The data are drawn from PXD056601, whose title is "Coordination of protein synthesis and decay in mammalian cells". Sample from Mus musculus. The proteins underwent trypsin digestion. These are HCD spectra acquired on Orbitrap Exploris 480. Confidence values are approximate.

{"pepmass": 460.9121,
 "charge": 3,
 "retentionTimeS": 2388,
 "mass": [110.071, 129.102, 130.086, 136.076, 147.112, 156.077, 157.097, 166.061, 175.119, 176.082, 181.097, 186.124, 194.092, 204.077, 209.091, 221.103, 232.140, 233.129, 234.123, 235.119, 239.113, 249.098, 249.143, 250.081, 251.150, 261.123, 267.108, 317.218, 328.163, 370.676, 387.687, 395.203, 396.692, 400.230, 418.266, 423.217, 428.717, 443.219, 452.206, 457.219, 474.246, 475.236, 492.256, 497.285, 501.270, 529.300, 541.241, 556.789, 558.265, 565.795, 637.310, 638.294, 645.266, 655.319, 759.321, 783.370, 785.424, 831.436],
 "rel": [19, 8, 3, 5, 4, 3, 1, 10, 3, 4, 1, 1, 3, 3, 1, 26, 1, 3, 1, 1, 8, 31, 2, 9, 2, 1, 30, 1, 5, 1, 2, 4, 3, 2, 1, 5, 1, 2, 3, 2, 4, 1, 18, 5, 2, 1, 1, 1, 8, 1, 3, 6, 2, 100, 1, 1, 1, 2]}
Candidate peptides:
* IHEGLTSRPNEK 0.90
PTMs: none
Chemical formula: C58H97N19O20
Share of listed intensity explained: 12%
Backbone bonds with an ion: 5 of 11
Protein match: Zinc finger FYVE domain-containing protein 16 (Zfyve16, Q80U44)
Observed mass: 1379.714 Da
Fragment assignments:
ion	m/z
imm(H)	110.071
y1-18	129.102
y11^3	423.217
y1	147.112
y1-17	130.086
b2	251.150
y7	831.436
y9^2	501.270
y10^2	565.795
y10-18^2	556.789